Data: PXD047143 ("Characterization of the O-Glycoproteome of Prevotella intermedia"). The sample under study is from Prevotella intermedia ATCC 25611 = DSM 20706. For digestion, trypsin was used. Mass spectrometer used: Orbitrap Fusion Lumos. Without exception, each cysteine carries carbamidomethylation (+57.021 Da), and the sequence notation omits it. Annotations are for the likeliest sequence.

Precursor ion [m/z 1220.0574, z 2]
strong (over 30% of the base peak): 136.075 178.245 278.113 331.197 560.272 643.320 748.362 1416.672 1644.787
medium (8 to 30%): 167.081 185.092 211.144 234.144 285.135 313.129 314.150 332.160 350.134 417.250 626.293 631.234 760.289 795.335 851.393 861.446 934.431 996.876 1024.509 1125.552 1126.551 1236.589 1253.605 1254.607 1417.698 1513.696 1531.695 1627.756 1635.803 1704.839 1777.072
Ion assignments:
- 234.144: y2 +SK
- 331.197: y3 +P
- 748.362: y6 +SW(ox)Q
- 861.446: y7 +L
- 1024.509: y8 +Y
- 1125.552: y9 +T
- 1253.605: y10 +Q
- 1416.672: y11 +Y
- 1531.695: y12 +D
- 1644.787: y13 +L
- 350.134: b3 +GEY
- 795.335: b7
- 643.320: y5-18
- 1236.589: y10-17
- 1513.696: y12-18
- 1627.756: y13-17
- 631.234: b6-17
- 167.081: int(PS-18)
- 185.092: int(PS)
- 278.113: int(YN)
- 314.150: int(PSF-18)
- 332.160: int(PSF)
- 560.272: int(PSFLD)
- 136.075: immonium Y
- 1126.551: y9 iso1
- 1254.607: y10 iso1
Leading candidate: GEYNPSFLDYQTYLSW(ox)QPSK
ID confidence: leaning
Close rivals: none in contention
Precursor neutral mass: 2438.100 Da